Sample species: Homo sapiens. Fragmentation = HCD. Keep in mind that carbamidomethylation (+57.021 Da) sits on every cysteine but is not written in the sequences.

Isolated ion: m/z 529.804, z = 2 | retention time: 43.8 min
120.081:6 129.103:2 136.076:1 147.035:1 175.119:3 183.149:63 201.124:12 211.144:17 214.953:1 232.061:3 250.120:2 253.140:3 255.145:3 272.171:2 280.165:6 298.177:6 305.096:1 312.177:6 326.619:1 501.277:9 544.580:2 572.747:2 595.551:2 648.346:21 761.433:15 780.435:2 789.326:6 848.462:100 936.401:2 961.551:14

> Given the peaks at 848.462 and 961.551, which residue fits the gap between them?
For a gap of 113.089, the match is leucine or isoleucine (L/I), with residue mass 113.084.

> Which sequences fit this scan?
PISLFTQPR (confidence 0.99)

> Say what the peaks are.
- 120.081: imm F
- 175.119: y(1)
- 183.149: a(2)
- 201.124: int IS
- 211.144: b(2)
- 255.145: y(2)-NH3
- 272.171: y(2)
- 280.165: b(3)-H2O
- 298.177: b(3)
- 501.277: y(4)
- 648.346: y(5)
- 761.433: y(6)
- 848.462: y(7)
- 961.551: y(8)